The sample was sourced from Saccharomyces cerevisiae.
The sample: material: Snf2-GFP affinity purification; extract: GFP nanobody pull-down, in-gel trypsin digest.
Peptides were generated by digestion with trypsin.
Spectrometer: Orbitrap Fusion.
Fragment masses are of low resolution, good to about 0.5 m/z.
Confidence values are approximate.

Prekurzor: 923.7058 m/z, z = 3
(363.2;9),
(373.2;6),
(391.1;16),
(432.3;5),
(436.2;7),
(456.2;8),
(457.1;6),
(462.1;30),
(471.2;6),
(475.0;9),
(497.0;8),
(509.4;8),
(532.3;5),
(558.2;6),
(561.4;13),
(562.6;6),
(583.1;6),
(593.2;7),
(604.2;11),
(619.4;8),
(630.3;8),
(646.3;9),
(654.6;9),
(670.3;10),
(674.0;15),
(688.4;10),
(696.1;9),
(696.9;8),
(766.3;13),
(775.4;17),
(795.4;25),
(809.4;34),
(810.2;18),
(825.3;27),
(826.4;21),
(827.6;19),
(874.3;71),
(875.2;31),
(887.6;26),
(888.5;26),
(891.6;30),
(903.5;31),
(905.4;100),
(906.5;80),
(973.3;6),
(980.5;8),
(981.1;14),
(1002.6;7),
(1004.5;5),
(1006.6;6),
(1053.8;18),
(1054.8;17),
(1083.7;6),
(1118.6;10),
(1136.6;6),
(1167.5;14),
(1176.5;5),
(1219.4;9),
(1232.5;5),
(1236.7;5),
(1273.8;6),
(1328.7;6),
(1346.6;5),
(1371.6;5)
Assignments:
b17-18^2+	874.3
y14^2+	825.3
y18^2+	1053.8
y11^2+	674.0
b22^2+	1167.5
y19^2+ or y9	1118.6
y5	688.4
y5-18	670.3
y21^2+	1219.4
y17^2+	980.5
y3	436.2
b10	1006.6
y11	1346.6
y8	1004.5
y10	1232.5
Hits:
#1 SSSASNEFVPNTSDNNNNSN[Deamidated]N[Deamidated]HNM[Oxidation]R (confidence 0.15)
#2 SSSASNEFVPNTSDNNNN[Deamidated]SNN[Deamidated]HNM[Oxidation]R (confidence 0.15)
#3 SSSASNEFVPNTSDNN[Deamidated]N[Deamidated]NSNNHNM[Oxidation]R (confidence 0.10)
#4 SSSASNEFVPNTSDNNN[Deamidated]N[Deamidated]SNNHNM[Oxidation]R (confidence 0.05)
#5 something unlisted (confidence 0.55)
Observed mass: 2768.096 Da